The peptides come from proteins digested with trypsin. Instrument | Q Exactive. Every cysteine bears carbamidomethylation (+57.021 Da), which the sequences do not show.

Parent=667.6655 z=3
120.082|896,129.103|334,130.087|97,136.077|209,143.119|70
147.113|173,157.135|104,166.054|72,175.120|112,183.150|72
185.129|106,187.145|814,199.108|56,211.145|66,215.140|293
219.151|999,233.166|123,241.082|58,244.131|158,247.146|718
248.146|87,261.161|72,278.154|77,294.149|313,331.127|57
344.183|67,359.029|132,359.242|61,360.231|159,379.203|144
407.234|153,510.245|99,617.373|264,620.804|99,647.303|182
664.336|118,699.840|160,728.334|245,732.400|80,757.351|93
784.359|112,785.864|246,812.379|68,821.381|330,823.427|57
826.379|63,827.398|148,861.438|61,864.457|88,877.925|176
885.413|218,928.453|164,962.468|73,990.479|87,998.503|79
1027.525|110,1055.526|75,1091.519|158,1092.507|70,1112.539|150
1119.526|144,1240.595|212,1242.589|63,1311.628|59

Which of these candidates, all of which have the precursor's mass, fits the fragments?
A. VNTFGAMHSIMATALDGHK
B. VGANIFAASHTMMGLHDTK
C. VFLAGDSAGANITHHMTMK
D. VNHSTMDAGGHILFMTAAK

Answer: C (VFLAGDSAGANITHHMTMK). b and y ions matched: 1 for A, 1 for B, 19 for C and 1 for D.

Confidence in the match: 0.99
What each peak is:
ion	m/z
Imm-F	120.08
y1-H2O	129.10
y1-NH3	130.09
y1	147.11
internal-LA-CO	157.14
internal-LA	185.13
internal-IT-CO	187.15
internal-IT	215.14
a2	219.15
internal-FL-CO	233.17
b2	247.15
internal-FL	261.16
y2	278.15
internal-AGDS	331.13
b3	360.23
y3	379.20
y4	510.25
y11(2+)	620.80
y5	647.30
y13(2+)	699.84
y14(2+)	757.35
y6	784.36
y15(2+)	785.86
y16-H2O(2+)	812.38
y16(2+)	821.38
y17(2+)	877.93
y7	885.41
y8	998.50
y9	1112.54
y11	1240.60
y12	1311.63